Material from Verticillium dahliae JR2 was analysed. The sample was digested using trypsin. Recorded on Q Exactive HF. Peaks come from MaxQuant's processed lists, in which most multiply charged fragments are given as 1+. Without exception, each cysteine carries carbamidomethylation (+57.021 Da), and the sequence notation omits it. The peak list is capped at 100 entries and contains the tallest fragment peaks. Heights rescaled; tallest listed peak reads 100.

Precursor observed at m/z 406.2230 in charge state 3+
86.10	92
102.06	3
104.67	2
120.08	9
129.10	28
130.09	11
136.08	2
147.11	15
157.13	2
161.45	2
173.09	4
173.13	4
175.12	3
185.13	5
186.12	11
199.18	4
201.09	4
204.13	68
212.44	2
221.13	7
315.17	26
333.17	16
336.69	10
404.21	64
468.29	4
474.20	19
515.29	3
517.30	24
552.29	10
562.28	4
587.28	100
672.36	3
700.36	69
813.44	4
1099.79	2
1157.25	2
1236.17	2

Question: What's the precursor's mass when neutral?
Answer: The m/z less the proton mass (1.00728), all multiplied by 3, is 1215.647 Da.

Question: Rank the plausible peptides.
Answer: LSRDDLLAEGK
Assignment confidence: 99%

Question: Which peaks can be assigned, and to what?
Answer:
- 587.28: b(5)
- 86.10: immonium L/I
- 700.36: b(6)
- 204.13: y(2)
- 404.21: y(4)
- 129.10: y(1)-H2O
- 315.17: y(3)-H2O
- 517.30: y(5)
- 474.20: int(SRDD)
- 333.17: y(3)
- 147.11: y(1)
- 186.12: y(2)-H2O
- 130.09: y(1)-NH3
- 552.29: y(10)^2
- 185.13: int(LA)
- 173.09: int(AE-CO)
- 173.13: a(2)
- 201.09: int(AE)
- 102.06: immonium E
- 672.36: a(6)
- 157.13: int(LA-CO)

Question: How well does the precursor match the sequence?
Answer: The error is +1.0 ppm, given a calculated m/z of 406.2226.

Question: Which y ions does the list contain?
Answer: y1, y2, y3, y4, y5 and y10.

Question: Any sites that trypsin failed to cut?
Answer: The sequence shows 1: after R3.

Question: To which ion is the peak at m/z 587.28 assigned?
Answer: The peak at m/z 587.28 belongs to b(5), i.e. the first 5 residues (LSRDD), charge 1+.